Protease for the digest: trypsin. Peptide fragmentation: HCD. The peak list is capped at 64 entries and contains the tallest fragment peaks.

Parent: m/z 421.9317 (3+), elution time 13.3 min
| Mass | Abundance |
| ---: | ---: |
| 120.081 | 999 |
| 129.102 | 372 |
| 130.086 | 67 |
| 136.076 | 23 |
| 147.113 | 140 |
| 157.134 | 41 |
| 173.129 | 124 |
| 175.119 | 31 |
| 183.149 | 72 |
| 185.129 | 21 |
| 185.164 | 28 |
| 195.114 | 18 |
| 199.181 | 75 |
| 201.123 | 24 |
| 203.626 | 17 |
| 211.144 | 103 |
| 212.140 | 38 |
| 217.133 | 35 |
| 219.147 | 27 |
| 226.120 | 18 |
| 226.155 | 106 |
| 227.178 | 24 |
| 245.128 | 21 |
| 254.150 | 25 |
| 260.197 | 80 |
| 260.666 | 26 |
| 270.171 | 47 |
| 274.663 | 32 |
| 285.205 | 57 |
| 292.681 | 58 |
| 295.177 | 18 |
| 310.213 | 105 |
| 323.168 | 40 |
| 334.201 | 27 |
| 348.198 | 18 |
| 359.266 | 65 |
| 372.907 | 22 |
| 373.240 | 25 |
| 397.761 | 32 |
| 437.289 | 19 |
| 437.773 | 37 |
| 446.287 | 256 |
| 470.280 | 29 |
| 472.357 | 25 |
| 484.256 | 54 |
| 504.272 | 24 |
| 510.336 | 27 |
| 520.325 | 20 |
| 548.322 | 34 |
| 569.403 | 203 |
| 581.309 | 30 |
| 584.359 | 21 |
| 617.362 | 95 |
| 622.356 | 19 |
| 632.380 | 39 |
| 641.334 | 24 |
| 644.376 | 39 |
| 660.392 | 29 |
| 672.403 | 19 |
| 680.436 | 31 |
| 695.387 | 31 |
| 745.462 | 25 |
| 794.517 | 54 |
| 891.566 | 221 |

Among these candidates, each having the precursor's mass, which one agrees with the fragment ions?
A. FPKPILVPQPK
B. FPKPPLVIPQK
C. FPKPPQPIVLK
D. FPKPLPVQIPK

Candidate C. Matched ions (b and y): 8 for A, 8 for B, 14 for C and 8 for D.

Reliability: firm, 99%
Marked peaks: y1 = 147.113; y2 = 260.197; y3 = 359.266; y5 = 569.403; y5(2+) = 285.205; y7 = 794.517; y7(2+) = 397.761; y8 = 891.566; y8(2+) = 446.287; y9(2+) = 510.336; y10(3+) = 372.907; b2 = 245.128; b4 = 470.280; b6 = 695.387; b6(2+) = 348.198; y1-H2O = 129.102; y1-NH3 = 130.086; y6-NH3 = 680.436; y8-NH3(2+) = 437.773; a2 = 217.133; internal PI-CO = 183.149; internal PP = 195.114; internal PI = 211.144; internal PQ = 226.120; internal PK = 226.155; internal PIV = 310.213; internal PKPPQ = 548.322; internal PPQPIV = 632.380; imm. F = 120.081; y10(3+) isotope = 373.240